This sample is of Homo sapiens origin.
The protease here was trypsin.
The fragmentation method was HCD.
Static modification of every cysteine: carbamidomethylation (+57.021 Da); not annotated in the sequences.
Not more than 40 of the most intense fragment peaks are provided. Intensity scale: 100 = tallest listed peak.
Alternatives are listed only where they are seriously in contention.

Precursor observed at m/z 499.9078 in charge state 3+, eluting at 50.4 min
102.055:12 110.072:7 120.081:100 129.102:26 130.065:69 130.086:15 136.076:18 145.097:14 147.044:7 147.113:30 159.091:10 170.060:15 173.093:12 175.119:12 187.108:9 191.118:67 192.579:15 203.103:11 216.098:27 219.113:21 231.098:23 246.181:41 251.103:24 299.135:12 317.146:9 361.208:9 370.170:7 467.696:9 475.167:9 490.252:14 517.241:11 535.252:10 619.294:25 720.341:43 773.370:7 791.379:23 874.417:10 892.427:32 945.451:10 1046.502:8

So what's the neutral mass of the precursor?
From (m/z − 1.00728) × 3 we get 1496.702 Da.

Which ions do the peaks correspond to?
147.113 y1 +K; 246.181 y2 +V; 361.208 y3 +D; 490.252 y4 +E; 619.294 y5 +E; 720.341 y6 +T; 791.379 y7 +A; 892.427 y8 +T; 219.113 b2 +AF; 535.252 b5 +TNT; 129.102 y1-H2O; 130.086 y1-NH3; 773.370 y7-H2O; 874.417 y8-H2O; 945.451 y9-H2O; 1046.502 y10-H2O; 517.241 b5-H2O; 191.118 a2; 145.097 int. TA-CO; 173.093 int. TA; 203.103 int. TE-CO; 216.098 int. TN; 231.098 int. TE; 299.135 int. TNT-H2O; 317.146 int. TNT; 475.167 int. TEED; 102.055 Imm-E; 120.081 Imm-F

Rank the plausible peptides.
{"AFTNTATATEEDVK": "99%"}

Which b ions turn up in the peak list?
b2 and b5.

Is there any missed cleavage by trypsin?
No site was missed.